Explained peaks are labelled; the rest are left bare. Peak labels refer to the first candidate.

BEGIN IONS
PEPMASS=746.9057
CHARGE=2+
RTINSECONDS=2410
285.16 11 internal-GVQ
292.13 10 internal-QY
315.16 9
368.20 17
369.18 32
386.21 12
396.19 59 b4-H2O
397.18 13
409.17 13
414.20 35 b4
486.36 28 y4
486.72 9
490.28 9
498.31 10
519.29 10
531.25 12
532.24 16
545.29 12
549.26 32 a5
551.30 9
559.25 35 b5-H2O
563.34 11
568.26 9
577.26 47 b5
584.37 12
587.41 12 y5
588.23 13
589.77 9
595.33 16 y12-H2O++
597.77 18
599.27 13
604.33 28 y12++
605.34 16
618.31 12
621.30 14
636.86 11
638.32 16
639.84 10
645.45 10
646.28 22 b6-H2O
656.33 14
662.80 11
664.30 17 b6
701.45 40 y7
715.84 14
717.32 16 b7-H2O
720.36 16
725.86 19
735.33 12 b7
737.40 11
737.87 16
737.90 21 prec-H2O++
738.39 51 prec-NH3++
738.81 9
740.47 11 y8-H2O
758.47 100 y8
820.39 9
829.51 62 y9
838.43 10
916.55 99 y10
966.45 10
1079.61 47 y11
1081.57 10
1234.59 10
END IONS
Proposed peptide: EGVQYSAGGGTILLK
Conf.: 0.99
Other candidates: none
Chemical formula: C66H109N17O22
Calculated mass: 1491.7933 Da
Backbone bonds with an ion: 8 of 14
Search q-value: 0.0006
Neutral mass: 1491.797 Da

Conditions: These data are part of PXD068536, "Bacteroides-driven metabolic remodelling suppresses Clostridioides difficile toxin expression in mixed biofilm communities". The sample derives from Phocaeicola dorei CL02T00C15. The sample: strain: CL02T00C15; medium: SAB+ broth. Peptides were produced with trypsin as the protease. The instrument in this experiment was timsTOF Pro.